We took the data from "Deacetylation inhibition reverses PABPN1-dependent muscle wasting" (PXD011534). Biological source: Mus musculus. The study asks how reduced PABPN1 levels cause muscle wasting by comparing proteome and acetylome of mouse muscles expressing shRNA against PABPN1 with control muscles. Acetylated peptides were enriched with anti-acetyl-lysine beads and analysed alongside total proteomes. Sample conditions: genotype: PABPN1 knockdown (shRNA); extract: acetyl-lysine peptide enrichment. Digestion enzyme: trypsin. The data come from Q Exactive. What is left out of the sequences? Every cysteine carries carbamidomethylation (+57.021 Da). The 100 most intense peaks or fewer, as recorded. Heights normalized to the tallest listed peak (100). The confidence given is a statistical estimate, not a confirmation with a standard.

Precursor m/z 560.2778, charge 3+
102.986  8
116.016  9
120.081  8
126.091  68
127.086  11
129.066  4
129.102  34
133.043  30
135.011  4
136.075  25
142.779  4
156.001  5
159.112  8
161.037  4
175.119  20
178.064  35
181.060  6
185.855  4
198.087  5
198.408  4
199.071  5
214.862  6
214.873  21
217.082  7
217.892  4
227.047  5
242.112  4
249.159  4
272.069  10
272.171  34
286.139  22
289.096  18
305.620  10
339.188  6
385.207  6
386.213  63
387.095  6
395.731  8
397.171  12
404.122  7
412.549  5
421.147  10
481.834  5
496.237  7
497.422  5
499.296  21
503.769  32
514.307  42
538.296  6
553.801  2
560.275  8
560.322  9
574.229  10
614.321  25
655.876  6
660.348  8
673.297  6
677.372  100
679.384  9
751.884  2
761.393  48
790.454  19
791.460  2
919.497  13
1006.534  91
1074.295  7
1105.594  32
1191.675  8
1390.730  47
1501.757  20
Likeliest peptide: CQDK(+42.01)VSELYKNPR
Match confidence: 99%
Chemical formula: C71H115N21O24S | Theoretical neutral mass: 1677.8145 Da | Precursor error: -1.7 ppm | Intensity explained: 66% | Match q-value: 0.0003 | Protein match: Glycogen phosphorylase, muscle form (Pygm, Q9WUB3) | Residues: 784-796 | Order not fixed by the main ion series: C1-Q2
Identified fragments: 175.119 y(1), 272.171 y(2), 386.213 y(3), 514.307 y(4), 677.372 y(5), 339.188 y(5)²⁺, 790.454 y(6), 395.731 y(6)²⁺, 919.497 y(7), 1006.534 y(8), 503.769 y(8)²⁺, 1105.594 y(9), 1390.730 y(11), 289.096 b(2), 404.122 b(3), 574.229 b(4), 673.297 b(5), 660.348 y(5)-NH3, 1501.757 y(12)-NH3, 272.069 b(2)-NH3, 387.095 b(3)-NH3, 133.043 a(1), 560.275 precursor³⁺, 199.071 internal SE-H2O, 217.082 internal SE, 286.139 internal DK(+42.01), 385.207 internal DK(+42.01)V, 126.091 imm K(ac)-NH3, 136.075 imm Y, 791.460 y(6) iso1